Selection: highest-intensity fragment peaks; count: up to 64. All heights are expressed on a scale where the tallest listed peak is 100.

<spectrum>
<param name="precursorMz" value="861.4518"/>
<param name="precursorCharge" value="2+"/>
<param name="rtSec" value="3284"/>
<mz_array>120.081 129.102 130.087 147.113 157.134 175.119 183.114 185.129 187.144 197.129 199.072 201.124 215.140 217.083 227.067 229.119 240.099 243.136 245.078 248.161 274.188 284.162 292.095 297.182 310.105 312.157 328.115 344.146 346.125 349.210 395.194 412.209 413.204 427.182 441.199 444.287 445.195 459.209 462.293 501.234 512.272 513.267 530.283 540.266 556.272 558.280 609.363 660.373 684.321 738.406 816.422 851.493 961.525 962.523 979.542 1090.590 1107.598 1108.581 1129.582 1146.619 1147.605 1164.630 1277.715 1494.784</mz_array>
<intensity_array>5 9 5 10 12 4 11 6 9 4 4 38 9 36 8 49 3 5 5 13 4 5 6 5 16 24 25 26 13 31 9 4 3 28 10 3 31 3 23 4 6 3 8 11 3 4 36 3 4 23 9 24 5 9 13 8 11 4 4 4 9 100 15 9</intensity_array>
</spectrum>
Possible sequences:
1. VEDTIGQQLEFLTTK - 0.99
PTMs: none
Elemental formula: C76H124N18O27
Monoisotopic mass: 1720.8883 Da
Precursor mass error: +0.4 ppm
Matched intensity: 78%
Backbone bonds with an ion: 12 of 14
Protein's organism: Homo sapiens
Neutral mass: 1720.889 Da
Identified fragments: 120.081 Imm-F, 129.102 y1-H2O, 130.087 y1-NH3, 147.113 y1, 187.144 internal TI-CO, 197.129 internal TI-H2O, 199.072 internal DT-H2O, 201.124 a2, 215.140 internal TI, 217.083 internal DT, 227.067 internal ED-H2O, 229.119 b2, 243.136 internal LE, 245.078 internal ED, 248.161 y2, 328.115 internal EDT-H2O, 344.146 b3, 346.125 internal EDT, 349.210 y3, 427.182 b4-H2O, 444.287 y4-H2O, 445.195 b4, 459.209 internal EDTI, 462.293 y4, 530.283 a5, 540.266 b5-H2O, 558.280 b5, 609.363 y5, 738.406 y6, 851.493 y7, 962.523 y8-NH3, 979.542 y8, 1090.590 y9-NH3, 1146.619 y10-H2O, 1147.605 y10-NH3, 1164.630 y10, 1277.715 y11

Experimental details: organism=Homo sapiens. The spectra were recorded with HCD fragmentation.